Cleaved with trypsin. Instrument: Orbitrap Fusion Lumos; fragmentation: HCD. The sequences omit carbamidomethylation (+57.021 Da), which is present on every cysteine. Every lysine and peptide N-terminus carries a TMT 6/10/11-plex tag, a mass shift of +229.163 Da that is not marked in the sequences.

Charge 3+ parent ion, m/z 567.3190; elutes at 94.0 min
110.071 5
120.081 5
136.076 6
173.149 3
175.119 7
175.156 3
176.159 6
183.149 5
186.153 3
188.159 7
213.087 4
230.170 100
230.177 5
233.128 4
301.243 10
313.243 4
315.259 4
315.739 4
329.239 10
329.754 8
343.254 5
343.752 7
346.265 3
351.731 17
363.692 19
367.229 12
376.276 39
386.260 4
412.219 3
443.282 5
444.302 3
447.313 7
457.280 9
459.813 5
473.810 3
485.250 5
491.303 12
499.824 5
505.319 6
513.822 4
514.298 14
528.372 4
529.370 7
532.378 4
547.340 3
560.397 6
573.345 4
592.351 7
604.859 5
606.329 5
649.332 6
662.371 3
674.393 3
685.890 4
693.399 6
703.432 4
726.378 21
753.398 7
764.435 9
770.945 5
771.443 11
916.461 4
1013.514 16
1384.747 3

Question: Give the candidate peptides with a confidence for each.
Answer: HFPDPIATSEK [very strong]

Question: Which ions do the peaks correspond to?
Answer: 110.071: immonium H | 120.081: immonium F | 230.170: tag ion | 363.692: b4^2 | 367.229: b1 | 376.276: y1 | 412.219: b5^2 | 505.319: y2 | 514.298: b2 | 592.351: y3 | 693.399: y4 | 726.378: b4 | 764.435: y5

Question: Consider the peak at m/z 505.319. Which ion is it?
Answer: At m/z 505.319 the ion is y2, which denotes the last 2 residues (EK), charge 1+.

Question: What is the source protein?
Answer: Niban 1/2/3 domain-containing protein (A0A8D0MTK6), residues 139 to 149 (other genes whose proteins hold it: 2).

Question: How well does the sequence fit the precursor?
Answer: That is an error of +0.3 ppm, since the calculated m/z is 567.3188.

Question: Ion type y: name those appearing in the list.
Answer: y1, y2, y3, y4 and y5.